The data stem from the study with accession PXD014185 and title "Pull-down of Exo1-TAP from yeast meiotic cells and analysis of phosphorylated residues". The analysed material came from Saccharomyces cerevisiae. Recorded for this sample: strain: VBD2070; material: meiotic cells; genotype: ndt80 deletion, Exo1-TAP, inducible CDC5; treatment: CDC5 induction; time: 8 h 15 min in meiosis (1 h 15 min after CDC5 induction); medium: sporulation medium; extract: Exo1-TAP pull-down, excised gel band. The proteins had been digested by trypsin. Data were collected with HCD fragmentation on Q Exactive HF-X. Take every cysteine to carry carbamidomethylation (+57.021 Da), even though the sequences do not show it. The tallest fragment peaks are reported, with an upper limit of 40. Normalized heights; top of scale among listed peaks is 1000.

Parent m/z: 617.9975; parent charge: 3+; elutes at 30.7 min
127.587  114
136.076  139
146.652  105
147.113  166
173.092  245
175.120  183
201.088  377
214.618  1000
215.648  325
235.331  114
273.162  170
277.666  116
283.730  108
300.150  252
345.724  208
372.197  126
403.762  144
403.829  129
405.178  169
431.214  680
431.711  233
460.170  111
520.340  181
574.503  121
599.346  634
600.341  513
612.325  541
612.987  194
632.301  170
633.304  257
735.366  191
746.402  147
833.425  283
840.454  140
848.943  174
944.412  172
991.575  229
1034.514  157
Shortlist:
* RLLHVAVSDSNDDVRR (confidence 90%)
Modifications: none
Elemental formula: C76H130N28O26
Monoisotopic mass: 1850.9711 Da
Precursor mass error: -0.2 ppm
Share of listed intensity explained: 29%
Organism: Saccharomyces cerevisiae
Stretches of unproven order: R1-L3, V5-A6, V7-D9, S10-D12, V14-R15
Identified fragments: 175.120 -> y1, 215.648 -> y3²⁺, 273.162 -> y4²⁺, 431.214 -> y7²⁺, 735.366 -> y13²⁺, 520.340 -> b4, 345.724 -> b6²⁺, 991.575 -> b9, 612.325 -> parent-NH3³⁺